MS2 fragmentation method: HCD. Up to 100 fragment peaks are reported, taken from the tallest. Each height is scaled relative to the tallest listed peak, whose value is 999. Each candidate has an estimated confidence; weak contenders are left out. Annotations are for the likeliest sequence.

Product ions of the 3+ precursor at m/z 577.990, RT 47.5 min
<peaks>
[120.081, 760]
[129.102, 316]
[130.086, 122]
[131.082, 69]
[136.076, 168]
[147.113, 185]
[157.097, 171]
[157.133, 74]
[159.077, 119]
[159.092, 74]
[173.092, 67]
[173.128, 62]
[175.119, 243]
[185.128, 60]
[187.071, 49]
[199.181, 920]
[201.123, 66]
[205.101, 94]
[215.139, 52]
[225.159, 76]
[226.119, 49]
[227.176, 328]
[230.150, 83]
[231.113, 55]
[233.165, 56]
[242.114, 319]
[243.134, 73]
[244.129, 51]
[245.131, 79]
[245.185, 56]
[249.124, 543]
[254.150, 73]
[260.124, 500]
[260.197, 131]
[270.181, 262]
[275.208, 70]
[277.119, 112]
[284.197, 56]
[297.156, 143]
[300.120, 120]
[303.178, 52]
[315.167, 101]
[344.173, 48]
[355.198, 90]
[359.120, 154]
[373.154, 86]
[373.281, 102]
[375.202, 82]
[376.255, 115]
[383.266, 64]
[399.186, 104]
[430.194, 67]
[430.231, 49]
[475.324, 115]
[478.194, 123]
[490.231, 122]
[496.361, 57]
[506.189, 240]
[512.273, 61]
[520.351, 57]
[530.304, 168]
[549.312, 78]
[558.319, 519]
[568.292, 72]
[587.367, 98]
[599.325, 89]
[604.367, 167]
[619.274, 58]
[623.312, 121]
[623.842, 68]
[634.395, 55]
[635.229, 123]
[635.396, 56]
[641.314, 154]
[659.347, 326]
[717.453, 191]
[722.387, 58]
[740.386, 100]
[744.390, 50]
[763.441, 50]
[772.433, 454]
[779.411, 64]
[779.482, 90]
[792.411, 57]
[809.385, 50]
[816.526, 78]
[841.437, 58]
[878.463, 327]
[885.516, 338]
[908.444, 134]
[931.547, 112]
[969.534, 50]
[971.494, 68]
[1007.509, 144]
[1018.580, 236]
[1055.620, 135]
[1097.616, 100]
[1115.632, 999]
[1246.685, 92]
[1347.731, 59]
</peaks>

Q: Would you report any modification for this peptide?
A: No, nothing to report.

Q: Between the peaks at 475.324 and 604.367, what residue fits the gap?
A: Gap of 129.043 observed, consistent with residue mass 129.043 for glutamate (E).

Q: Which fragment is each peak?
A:
  147.113 y1 +K
  275.208 y2 +K
  376.255 y3 +T
  475.324 y4 +V
  604.367 y5 +E
  717.453 y6 +L
  816.526 y7 +V
  931.547 y8 +D
  1018.580 y9 +S
  1115.632 y10 +P
  558.319 y10++
  623.842 y11++ +M
  1347.731 y12 +T
  227.176 b2 +LL
  129.102 y1-H2O
  130.086 y1-NH3
  1097.616 y10-H2O
  549.312 y10-H2O++
  744.390 y14-H2O++
  599.325 b6-H2O
  199.181 a2
  242.114 internal SAT-H2O
  260.124 internal SAT
  300.120 internal PSD
  399.186 internal PSDV
  512.273 internal PSDVL
  641.314 internal PSDVLE

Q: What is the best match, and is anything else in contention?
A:
1. LLSATMPSDVLEVTKK	high

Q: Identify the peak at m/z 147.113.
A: Ion: y1. m/z: 147.113. Corresponds to the last residue (K), charge 1+.

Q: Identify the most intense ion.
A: m/z: 1115.632 | Ion: y10 | Description: the last 10 residues (PSDVLEVTKK), charge 1+